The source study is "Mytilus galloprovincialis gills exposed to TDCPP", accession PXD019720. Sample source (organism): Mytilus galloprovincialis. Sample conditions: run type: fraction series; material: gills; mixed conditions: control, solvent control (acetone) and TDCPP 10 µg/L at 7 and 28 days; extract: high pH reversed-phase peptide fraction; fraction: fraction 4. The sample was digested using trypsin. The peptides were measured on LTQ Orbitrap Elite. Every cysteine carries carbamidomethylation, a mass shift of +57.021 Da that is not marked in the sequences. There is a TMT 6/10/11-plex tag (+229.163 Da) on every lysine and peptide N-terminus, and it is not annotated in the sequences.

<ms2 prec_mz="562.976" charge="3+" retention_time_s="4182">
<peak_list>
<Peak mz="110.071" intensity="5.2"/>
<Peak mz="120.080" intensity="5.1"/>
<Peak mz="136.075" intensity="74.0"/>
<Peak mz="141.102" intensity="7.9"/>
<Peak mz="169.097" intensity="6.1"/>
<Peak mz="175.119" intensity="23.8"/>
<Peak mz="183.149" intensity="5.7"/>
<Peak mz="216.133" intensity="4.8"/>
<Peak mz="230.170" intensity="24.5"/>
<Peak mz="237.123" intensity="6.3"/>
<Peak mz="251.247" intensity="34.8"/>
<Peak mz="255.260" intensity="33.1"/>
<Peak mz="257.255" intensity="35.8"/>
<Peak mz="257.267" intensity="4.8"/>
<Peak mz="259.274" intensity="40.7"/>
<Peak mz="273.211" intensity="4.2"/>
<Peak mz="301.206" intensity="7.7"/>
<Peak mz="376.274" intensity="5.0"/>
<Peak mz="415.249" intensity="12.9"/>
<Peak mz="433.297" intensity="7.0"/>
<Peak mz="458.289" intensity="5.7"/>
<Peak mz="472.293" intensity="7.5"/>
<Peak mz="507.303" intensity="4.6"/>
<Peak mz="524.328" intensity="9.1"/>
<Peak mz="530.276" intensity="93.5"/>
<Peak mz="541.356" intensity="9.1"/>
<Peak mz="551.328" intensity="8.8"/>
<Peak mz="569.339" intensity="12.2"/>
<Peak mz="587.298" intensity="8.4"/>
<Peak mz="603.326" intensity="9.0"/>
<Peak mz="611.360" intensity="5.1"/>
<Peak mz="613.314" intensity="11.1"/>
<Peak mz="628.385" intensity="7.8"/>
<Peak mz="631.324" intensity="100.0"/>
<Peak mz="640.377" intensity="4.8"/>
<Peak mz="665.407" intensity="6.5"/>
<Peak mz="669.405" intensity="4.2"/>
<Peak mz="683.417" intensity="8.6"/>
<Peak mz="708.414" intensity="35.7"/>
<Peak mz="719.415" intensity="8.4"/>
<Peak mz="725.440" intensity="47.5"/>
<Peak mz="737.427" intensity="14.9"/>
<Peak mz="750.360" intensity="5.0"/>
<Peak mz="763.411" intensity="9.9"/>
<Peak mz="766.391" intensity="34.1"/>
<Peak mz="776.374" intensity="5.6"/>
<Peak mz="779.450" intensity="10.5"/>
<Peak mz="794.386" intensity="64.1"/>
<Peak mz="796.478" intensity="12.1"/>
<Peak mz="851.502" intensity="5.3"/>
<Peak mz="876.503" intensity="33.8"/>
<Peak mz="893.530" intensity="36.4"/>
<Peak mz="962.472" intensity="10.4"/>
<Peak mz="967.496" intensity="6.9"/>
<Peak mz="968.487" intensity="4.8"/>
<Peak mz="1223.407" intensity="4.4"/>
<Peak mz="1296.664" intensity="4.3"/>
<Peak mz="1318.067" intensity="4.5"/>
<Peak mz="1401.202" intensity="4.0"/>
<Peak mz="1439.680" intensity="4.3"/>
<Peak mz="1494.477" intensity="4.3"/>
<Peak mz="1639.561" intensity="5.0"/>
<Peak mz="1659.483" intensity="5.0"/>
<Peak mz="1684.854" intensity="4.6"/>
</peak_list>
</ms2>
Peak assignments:
631.324  b4
530.276  b3
136.075  immonium Y
794.386  b5
725.440  y6
893.530  y8
708.414  y6-NH3
766.391  a5
876.503  y8-NH3
230.170  whole tag
175.119  y1
415.249  b2
796.478  y7
613.314  b4-H2O
779.450  y7-NH3
962.472  b7
524.328  y4-NH3
541.356  y4
603.326  a4
551.328  PSPLR internal
141.102  PA-CO internal
628.385  y5
301.206  b1
169.097  PA internal
776.374  b5-H2O
611.360  y5-NH3
273.211  a1
Peptide: ANDTYPAPSPLRR [firm]
PTMs: only the fixed ones | Monoisotopic mass: 1685.9052 Da | Matched intensity: 67% | Bond coverage: 10 of 12 | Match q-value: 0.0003 | Protein: Tektin (MGAL_10B026084, A0A8B6GHQ1) | Residues: 73-85 | Taxon: Mytilus galloprovincialis